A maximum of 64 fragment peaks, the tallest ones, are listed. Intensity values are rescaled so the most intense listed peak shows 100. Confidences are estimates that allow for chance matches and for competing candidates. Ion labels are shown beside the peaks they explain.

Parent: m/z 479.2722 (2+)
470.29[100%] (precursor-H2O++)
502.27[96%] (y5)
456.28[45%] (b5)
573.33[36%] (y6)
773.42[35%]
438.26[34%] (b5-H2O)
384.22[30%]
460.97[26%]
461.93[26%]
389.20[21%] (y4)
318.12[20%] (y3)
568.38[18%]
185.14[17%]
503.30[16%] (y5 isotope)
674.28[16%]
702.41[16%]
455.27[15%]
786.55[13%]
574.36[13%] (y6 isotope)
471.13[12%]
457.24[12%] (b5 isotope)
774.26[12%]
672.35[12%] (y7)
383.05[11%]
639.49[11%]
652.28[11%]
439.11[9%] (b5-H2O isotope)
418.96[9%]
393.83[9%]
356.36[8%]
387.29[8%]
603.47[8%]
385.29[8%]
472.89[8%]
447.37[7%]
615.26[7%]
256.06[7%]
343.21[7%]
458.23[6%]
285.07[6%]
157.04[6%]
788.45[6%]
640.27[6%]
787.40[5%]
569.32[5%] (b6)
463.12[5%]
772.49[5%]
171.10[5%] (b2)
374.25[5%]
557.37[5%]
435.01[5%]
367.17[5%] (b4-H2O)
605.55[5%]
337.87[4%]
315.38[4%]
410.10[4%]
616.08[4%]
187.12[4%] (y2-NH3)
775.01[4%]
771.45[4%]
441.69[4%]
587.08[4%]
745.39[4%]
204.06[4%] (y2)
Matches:
1. GIN(+0.98)VALANGK (95%)
Molecular formula: C41H72N12O14; Theoretical neutral mass: 956.5291 Da; Share of listed intensity explained: 49%; Cleavages seen: 7 of 9; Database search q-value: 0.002; Protein match: Protein FAM3C (FAM3C, Q92520); Residues: 103-112; Observed mass: 956.530 Da; Residues whose order the peaks leave open: G1-I2, G9-K10

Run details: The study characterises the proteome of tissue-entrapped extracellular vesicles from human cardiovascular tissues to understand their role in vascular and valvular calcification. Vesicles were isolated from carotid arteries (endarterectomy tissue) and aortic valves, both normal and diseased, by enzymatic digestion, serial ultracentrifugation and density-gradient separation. Sample details: organism: Homo sapiens; material: aortic valve tissue extracellular vesicles. Protease used: trypsin. Precursors were fragmented using CID; instrument: Orbitrap Fusion Lumos. Fragment m/z values are accurate only to about 0.5.